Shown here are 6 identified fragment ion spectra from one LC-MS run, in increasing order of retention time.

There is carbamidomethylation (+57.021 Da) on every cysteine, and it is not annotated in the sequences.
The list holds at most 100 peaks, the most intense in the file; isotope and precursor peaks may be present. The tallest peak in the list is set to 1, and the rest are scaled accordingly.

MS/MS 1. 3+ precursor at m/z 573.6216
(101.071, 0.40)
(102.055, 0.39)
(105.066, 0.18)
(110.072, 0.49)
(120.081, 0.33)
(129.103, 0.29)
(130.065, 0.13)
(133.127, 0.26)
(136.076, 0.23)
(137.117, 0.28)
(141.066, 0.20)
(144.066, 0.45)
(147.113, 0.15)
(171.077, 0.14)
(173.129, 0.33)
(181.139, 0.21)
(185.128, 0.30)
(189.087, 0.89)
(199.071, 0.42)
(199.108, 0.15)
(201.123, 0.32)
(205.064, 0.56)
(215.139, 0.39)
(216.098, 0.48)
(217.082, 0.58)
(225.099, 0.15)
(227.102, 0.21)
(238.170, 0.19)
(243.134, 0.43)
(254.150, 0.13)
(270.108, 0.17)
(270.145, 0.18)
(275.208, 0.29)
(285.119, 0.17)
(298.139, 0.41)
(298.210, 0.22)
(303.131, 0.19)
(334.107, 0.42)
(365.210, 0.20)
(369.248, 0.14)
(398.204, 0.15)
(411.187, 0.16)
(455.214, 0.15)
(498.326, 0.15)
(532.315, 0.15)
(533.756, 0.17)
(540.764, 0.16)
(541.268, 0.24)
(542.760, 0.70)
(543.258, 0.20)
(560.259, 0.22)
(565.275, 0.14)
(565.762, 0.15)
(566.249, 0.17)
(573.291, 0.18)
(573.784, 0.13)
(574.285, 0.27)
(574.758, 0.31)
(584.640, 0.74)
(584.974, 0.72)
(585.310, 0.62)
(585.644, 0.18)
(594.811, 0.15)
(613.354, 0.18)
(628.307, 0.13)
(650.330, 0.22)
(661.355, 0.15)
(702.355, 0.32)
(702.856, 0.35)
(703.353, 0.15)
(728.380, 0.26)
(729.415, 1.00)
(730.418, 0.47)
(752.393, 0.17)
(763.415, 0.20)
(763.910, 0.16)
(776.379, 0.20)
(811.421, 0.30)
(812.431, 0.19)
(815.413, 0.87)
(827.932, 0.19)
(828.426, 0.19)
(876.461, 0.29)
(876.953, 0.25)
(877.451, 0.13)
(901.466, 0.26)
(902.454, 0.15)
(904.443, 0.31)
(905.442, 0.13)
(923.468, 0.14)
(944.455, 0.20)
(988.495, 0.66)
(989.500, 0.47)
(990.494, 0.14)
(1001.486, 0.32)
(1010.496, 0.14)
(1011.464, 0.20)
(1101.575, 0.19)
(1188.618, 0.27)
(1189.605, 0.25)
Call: N[Deamidated]TVSQSISGDPEIDKK
Confidence in the match: 98%
What each peak is: 101.071: Imm-Q | 102.055: Imm-E | 129.103: y1-H2O | 147.113: y1 | 189.087: a2 | 199.071: b2-H2O | 217.082: b2 | 270.108: internal-GDP | 275.208: y2 | 285.119: internal-SQS-H2O | 298.139: b3-H2O | 303.131: internal-SQS | 365.210: y6^2 | 455.214: internal-DPEI | 594.811: y11^2 | 650.330: y12-NH3^2 | 702.355: y13^2 | 702.856: y13^2 iso1 | 703.353: y13^2 iso2 | 729.415: y6 | 730.418: y6 iso1 | 901.466: y8 | 988.495: y9 | 989.500: y9 iso1 | 1101.575: y10 | 1188.618: y11

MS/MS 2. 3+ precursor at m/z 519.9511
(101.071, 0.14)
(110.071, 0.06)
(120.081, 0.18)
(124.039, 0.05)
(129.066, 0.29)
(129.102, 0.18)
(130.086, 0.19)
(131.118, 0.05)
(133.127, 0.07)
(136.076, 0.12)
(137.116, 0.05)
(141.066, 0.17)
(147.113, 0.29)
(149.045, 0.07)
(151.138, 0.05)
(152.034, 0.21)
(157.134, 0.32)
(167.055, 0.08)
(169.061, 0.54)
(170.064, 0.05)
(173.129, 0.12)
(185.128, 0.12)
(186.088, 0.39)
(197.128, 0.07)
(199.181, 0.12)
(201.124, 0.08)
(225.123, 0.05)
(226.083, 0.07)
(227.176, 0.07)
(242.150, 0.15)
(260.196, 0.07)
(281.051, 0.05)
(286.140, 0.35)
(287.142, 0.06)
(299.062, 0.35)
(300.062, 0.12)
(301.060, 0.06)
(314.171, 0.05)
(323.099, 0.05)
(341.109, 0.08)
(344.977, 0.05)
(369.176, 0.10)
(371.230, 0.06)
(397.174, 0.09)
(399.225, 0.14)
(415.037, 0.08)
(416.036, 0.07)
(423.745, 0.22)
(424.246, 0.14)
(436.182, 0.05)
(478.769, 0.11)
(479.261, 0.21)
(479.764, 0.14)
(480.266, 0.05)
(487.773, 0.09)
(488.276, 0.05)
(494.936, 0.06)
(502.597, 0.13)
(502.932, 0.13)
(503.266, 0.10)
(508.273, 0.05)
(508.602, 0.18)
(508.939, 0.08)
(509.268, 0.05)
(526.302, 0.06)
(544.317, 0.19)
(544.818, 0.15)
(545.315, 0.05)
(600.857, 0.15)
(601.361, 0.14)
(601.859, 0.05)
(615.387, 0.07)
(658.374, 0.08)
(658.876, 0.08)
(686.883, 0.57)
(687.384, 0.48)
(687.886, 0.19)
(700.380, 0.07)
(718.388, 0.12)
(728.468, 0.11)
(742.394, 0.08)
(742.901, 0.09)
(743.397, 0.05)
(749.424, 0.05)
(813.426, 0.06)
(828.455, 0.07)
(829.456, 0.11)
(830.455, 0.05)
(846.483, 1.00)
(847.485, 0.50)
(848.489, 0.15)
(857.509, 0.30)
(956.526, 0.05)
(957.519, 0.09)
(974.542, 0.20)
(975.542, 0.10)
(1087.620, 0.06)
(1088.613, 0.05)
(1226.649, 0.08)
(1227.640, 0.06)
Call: GQGDLLQPGREFLK
Confidence in the match: 99%
What each peak is: 101.071: Imm-Q | 120.081: Imm-F | 129.102: y1-H2O | 130.086: y1-NH3 | 147.113: y1 | 169.061: b2-NH3 | 170.064: b2-NH3 iso1 | 186.088: b2 | 199.181: internal-LL-CO | 226.083: b3-NH3 | 227.176: internal-LL | 242.150: internal-LQ | 260.196: y2 | 286.140: internal-GDL | 287.142: internal-GDL iso1 | 341.109: b4-NH3 | 399.225: internal-GDLL | 423.745: y7^2 | 424.246: y7^2 iso1 | 478.769: y8-H2O^2 | 479.261: y8-NH3^2 | 479.764: y8-NH3^2 iso1 | 480.266: y8-NH3^2 iso2 | 487.773: y8^2 | 488.276: y8^2 iso1 | 544.317: y9^2 | 544.818: y9^2 iso1 | 545.315: y9^2 iso2 | 600.857: y10^2 | 601.361: y10^2 iso1 | 601.859: y10^2 iso2 | 658.374: y11^2 | 658.876: y11^2 iso1 | 686.883: y12^2 | 687.384: y12^2 iso1 | 687.886: y12^2 iso2 | 700.380: internal-PGREFL | 742.394: y13-NH3^2 | 742.901: y13-NH3^2 iso1 | 743.397: y13-NH3^2 iso2 | 749.424: y6 | 829.456: y7-NH3 | 830.455: y7-NH3 iso1 | 846.483: y7 | 847.485: y7 iso1 | 848.489: y7 iso2 | 956.526: y8-H2O | 957.519: y8-NH3 | 974.542: y8 | 975.542: y8 iso1 | 1087.620: y9

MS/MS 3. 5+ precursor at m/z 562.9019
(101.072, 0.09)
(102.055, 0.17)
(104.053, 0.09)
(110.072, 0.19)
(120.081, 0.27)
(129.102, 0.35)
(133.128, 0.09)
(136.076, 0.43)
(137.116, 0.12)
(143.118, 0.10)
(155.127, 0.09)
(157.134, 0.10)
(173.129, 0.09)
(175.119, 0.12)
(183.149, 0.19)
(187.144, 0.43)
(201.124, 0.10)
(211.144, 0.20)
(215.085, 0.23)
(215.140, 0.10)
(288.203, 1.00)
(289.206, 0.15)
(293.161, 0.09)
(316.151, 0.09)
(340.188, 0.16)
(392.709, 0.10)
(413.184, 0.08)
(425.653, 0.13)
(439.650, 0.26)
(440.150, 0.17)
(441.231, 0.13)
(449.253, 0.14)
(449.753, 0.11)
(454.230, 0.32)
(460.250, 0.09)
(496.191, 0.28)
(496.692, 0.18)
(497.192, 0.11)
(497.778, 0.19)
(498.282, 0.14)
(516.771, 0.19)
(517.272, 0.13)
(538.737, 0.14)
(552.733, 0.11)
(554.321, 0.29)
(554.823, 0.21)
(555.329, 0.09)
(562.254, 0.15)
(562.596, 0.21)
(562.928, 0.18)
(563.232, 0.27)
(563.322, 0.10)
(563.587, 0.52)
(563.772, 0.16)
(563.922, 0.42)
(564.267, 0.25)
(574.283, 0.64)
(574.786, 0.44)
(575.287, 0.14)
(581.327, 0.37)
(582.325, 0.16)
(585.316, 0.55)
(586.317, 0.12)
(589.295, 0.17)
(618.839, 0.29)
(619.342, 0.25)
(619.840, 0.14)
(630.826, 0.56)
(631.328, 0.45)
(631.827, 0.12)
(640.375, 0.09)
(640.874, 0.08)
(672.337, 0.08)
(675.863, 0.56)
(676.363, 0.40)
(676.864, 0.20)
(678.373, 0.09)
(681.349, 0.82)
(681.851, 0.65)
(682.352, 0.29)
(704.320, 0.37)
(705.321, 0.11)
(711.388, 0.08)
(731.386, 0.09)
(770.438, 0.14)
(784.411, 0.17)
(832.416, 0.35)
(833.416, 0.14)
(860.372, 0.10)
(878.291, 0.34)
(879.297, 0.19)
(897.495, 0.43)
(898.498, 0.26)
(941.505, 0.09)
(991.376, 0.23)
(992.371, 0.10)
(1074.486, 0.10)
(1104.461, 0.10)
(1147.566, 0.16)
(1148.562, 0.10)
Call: YNKQHIIPLENVTIDSIKDEGDLR
Confidence in the match: 99%
What each peak is: 101.072: Imm-Q | 102.055: Imm-E | 110.072: Imm-H | 136.076: Imm-Y | 173.129: internal-VT-CO | 175.119: y1 | 183.149: internal-IP-CO | 187.144: internal-TI-CO | 201.124: internal-VT | 211.144: internal-IP | 215.140: internal-TI | 288.203: y2 | 289.206: y2 iso1 | 316.151: internal-IDS | 340.188: internal-PLE | 392.709: b6^2 | 449.253: b7^2 | 449.753: b7^2 iso1 | 454.230: internal-PLEN | 460.250: y4 | 497.778: b8^2 | 498.282: b8^2 iso1 | 516.771: y9^2 | 517.272: y9^2 iso1 | 554.321: b9^2 | 554.823: b9^2 iso1 | 555.329: b9^2 iso2 | 574.283: y10^2 | 574.786: y10^2 iso1 | 575.287: y10^2 iso2 | 589.295: y5 | 618.839: b10^2 | 619.342: b10^2 iso1 | 619.840: b10^2 iso2 | 630.826: y11^2 | 631.328: y11^2 iso1 | 631.827: y11^2 iso2 | 675.863: b11^2 | 676.363: b11^2 iso1 | 676.864: b11^2 iso2 | 681.349: y12^2 | 681.851: y12^2 iso1 | 682.352: y12^2 iso2 | 704.320: y6 | 705.321: y6 iso1 | 784.411: b6 | 832.416: y7 | 833.416: y7 iso1 | 897.495: b7 | 898.498: b7 iso1 | 1147.566: y10 | 1148.562: y10 iso1

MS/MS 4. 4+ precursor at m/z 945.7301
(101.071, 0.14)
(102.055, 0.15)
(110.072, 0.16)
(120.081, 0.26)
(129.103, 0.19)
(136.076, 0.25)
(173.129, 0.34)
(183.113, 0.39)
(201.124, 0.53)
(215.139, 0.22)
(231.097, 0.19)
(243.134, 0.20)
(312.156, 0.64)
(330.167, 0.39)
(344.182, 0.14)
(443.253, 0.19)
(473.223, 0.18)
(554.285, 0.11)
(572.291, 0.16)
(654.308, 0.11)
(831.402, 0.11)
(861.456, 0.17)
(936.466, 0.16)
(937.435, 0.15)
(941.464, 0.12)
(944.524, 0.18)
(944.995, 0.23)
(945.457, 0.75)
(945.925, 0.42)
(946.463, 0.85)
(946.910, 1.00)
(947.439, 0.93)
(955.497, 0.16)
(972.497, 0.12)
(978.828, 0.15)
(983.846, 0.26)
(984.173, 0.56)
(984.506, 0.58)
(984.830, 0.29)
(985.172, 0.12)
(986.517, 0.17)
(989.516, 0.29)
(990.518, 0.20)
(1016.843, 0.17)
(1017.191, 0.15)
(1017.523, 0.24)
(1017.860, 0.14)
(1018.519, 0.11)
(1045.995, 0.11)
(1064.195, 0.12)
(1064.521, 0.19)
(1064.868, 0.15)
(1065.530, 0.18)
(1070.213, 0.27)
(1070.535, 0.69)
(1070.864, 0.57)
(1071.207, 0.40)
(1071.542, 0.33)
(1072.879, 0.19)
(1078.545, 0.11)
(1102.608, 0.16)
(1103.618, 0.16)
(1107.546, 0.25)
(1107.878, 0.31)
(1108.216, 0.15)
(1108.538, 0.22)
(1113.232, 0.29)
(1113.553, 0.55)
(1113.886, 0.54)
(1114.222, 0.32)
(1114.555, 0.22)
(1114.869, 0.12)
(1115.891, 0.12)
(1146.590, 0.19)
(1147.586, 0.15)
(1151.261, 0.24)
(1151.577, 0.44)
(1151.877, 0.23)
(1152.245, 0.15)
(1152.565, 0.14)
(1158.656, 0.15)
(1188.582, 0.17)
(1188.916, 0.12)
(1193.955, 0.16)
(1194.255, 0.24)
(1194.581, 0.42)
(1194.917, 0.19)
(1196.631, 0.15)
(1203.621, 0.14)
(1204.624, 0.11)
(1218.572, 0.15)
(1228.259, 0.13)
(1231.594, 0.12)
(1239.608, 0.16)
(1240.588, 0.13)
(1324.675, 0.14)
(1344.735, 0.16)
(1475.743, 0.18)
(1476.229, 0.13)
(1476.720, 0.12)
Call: VTELECVSSQANAVHTHKTELNQTIQELEETLK
Confidence in the match: 90%
What each peak is: 101.071: Imm-Q | 102.055: Imm-E | 110.072: Imm-H | 129.103: y1-H2O | 173.129: a2 | 183.113: b2-H2O | 201.124: b2 | 312.156: b3-H2O | 330.167: b3 | 344.182: internal-TEL | 443.253: b4 | 473.223: internal-TELE | 554.285: b5-H2O | 572.291: b5 | 831.402: b7 | 861.456: y7 | 941.464: precursor-NH3^4 | 972.497: y8-NH3 | 983.846: y26^3 | 984.173: y26^3 iso1 | 984.506: y26^3 iso2 | 989.516: y8 | 990.518: y8 iso1 | 1016.843: b27^3 | 1070.213: y28^3 | 1102.608: y9 | 1103.618: y9 iso1 | 1113.232: y29^3 | 1146.590: y19^2

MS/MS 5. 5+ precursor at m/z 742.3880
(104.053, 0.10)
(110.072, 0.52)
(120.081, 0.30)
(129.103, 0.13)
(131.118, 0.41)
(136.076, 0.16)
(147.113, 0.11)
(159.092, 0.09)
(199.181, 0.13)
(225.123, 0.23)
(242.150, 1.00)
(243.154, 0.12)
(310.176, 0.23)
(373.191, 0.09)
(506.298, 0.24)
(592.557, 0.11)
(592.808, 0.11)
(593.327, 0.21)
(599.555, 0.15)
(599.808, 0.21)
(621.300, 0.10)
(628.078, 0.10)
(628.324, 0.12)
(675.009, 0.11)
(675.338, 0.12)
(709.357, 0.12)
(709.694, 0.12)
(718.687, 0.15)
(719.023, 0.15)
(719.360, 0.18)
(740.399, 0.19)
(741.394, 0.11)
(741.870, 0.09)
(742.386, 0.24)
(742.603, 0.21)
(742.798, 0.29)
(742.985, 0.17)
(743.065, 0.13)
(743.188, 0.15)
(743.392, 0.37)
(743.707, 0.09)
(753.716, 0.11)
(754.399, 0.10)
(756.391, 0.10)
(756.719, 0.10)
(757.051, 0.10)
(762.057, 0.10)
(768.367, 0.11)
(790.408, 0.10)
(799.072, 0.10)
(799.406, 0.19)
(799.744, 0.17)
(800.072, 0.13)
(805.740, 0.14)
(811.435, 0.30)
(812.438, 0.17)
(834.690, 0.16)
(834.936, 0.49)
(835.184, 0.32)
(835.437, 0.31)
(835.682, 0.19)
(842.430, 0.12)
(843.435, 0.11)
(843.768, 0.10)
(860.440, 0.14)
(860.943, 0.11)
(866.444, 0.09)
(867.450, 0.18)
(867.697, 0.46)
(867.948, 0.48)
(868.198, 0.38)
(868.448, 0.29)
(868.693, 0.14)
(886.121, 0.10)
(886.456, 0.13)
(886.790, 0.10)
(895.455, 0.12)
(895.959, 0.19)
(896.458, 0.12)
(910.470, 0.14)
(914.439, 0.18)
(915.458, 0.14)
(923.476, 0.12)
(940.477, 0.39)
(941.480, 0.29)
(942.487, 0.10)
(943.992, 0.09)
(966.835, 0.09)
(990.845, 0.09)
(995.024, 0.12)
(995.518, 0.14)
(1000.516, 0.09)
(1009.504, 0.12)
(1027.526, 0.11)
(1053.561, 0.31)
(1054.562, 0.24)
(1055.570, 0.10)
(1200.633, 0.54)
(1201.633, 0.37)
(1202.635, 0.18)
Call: LQMPLKDDHTSRPLWVAPDGHIFLEAFSPVYK
Confidence in the match: 99%
What each peak is: 104.053: Imm-M | 110.072: Imm-H | 120.081: Imm-F | 129.103: y1-H2O | 136.076: Imm-Y | 147.113: y1 | 159.092: Imm-W | 225.123: b2-NH3 | 242.150: b2 | 243.154: b2 iso1 | 310.176: y2 | 373.191: b3 | 506.298: y4 | 593.327: y5 | 740.399: y6 | 742.386: precursor^5 | 754.399: y13^2 | 799.072: b21^3 | 799.406: b21^3 iso1 | 799.744: b21^3 iso2 | 800.072: b21^3 iso3 | 811.435: y7 | 812.438: y7 iso1 | 860.440: y15^2 | 860.943: y15^2 iso1 | 895.959: y16^2 | 896.458: y16^2 iso1 | 923.476: b24^3 | 940.477: y8 | 941.480: y8 iso1 | 942.487: y8 iso2 | 995.024: b17^2 | 995.518: b17^2 iso1 | 1053.561: y9 | 1054.562: y9 iso1 | 1055.570: y9 iso2 | 1200.633: y10 | 1201.633: y10 iso1 | 1202.635: y10 iso2

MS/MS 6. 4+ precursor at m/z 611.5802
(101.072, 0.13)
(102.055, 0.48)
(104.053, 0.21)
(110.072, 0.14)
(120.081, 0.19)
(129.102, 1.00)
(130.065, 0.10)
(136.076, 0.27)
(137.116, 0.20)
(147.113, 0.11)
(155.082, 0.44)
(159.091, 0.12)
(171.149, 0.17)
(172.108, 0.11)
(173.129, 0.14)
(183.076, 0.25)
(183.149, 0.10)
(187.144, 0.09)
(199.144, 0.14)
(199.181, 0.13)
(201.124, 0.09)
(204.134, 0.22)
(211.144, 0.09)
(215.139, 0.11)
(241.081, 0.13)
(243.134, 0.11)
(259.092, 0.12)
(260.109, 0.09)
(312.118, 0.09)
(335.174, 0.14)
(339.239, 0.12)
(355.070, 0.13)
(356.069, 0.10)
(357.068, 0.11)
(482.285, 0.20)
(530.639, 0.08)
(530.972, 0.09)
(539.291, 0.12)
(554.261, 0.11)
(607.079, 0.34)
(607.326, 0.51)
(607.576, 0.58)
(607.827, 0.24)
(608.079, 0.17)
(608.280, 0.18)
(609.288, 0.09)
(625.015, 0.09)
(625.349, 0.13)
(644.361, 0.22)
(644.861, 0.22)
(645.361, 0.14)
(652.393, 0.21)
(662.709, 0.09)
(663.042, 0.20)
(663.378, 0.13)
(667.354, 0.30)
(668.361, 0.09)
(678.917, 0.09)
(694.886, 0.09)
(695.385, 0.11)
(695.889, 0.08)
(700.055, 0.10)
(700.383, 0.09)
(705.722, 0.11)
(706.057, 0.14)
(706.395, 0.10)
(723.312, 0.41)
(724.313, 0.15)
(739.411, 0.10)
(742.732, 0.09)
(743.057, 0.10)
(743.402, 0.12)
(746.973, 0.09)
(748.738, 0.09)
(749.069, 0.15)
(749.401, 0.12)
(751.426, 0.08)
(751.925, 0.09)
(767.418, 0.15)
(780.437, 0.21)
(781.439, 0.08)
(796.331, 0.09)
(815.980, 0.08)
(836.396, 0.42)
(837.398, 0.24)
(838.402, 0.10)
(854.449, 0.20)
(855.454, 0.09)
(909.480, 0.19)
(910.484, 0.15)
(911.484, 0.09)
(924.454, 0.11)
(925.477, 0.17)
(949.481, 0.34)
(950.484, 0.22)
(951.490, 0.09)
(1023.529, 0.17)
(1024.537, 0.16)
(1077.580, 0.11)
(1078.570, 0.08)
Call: QAEELNEKLTPLKLIDSWMGK
Confidence in the match: 99%
What each peak is: 101.072: a1 | 102.055: Imm-E | 104.053: Imm-M | 129.102: y1-H2O | 147.113: y1 | 159.091: Imm-W | 172.108: a2 | 183.076: b2-NH3 | 204.134: y2 | 312.118: b3-NH3 | 335.174: y3 | 339.239: internal-PLK | 539.291: y9^2 | 607.079: precursor-H2O^4 | 607.326: precursor-NH3^4 | 607.576: precursor-NH3^4 iso1 | 607.827: precursor-NH3^4 iso2 | 608.079: precursor-NH3^4 iso3 | 608.280: y5 | 609.288: y5 iso1 | 625.015: y16^3 | 625.349: y16^3 iso1 | 644.361: y11^2 | 644.861: y11^2 iso1 | 645.361: y11^2 iso2 | 662.709: y17^3 | 663.042: y17^3 iso1 | 663.378: y17^3 iso2 | 694.886: y12^2 | 695.385: y12^2 iso1 | 695.889: y12^2 iso2 | 705.722: y18^3 | 706.057: y18^3 iso1 | 706.395: y18^3 iso2 | 723.312: y6 | 724.313: y6 iso1 | 748.738: y19^3 | 749.069: y19^3 iso1 | 749.401: y19^3 iso2 | 751.426: y13^2 | 751.925: y13^2 iso1 | 836.396: y7 | 837.398: y7 iso1 | 838.402: y7 iso2 | 924.454: b8-H2O | 949.481: y8 | 950.484: y8 iso1 | 951.490: y8 iso2 | 1077.580: y9

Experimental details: The sample is from Homo sapiens. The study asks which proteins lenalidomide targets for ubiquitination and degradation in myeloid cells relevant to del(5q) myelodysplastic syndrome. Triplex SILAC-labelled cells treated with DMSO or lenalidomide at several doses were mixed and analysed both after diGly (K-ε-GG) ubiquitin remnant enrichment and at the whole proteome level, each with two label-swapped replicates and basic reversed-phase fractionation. Sample conditions: extract: whole proteome; method: triplex SILAC (light/medium/heavy), basic reversed-phase fractionation, Q Exactive; silac mix: light DMSO, medium lenalidomide 1 uM, heavy lenalidomide 10 uM; fraction: 08. Proteins were subjected to digestion with trypsin. Fragmented using HCD.